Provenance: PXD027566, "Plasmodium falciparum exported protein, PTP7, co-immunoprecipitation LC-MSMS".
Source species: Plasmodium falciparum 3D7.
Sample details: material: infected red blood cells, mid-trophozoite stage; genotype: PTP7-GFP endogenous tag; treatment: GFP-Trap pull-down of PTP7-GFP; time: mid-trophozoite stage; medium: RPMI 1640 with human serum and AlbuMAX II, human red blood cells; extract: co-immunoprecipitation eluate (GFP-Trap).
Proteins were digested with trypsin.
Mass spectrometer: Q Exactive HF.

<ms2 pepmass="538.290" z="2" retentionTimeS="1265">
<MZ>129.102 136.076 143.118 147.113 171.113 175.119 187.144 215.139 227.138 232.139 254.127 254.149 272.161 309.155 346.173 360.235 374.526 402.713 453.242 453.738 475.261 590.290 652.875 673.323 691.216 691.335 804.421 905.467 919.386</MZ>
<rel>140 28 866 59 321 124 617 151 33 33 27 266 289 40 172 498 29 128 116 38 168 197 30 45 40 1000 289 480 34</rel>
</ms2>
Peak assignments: 175.12: y1; 232.14: y2; 360.24: y3; 475.26: y4; 590.29: y5; 691.34: y6; 346.17: y6^2; 804.42: y7; 402.71: y7^2; 905.47: y8; 453.24: y8^2; 171.11: b2; 272.16: b3; 673.32: y6-H2O; 254.15: b3-H2O; 143.12: a2; 187.14: int. IT-CO; 215.14: int. IT
Top hit: GITITN(deam)DKGR
Est. probability: 0.99
Monoisotopic mass: 1074.5669 Da | Matched intensity: 92% | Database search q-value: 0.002 | Precursor neutral mass: 1074.565 Da